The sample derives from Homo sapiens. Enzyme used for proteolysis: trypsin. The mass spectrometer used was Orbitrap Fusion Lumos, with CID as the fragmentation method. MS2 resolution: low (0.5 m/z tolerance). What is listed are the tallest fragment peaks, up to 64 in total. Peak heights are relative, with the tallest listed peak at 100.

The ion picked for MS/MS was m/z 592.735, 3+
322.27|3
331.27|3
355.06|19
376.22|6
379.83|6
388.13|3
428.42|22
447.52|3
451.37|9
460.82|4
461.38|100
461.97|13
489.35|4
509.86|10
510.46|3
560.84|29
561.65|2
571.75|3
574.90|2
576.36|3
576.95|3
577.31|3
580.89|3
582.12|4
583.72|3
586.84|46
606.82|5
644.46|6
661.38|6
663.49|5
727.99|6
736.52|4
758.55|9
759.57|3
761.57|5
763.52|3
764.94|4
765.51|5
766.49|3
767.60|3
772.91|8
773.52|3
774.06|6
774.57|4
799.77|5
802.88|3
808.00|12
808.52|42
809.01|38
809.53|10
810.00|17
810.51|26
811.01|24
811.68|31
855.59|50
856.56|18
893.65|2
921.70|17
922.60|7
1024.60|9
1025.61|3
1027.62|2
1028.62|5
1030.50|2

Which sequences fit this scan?
[TMTpro]-ALK[TMTpro]PPPIK[TMTpro]
Assignment confidence: 0.99
Alternatives: none

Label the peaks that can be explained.
461.38,a2 or b3 2+
855.59,y5
586.84,prec-H2O 3+
428.42,y5 2+
856.56,y5 M+1
921.70,b3
509.86,b4 2+
758.55,y4
451.37,y1
922.60,b3 M+1
379.83,y4 2+
376.22,b1
661.38,y3
663.49,b7 2+
489.35,b2
759.57,y4 M+1
893.65,a3

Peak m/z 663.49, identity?
m/z: 663.49 | Ion: b7 2+ | Description: the first 7 residues (ALKPPPI), charge 2+

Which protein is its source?
X-ray repair cross-complementing protein 6 (XRCC6, P12956), residues 280 to 287.

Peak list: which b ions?
b1, b2, b3, b4 and b7.

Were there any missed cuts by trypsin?
The peptide contains none.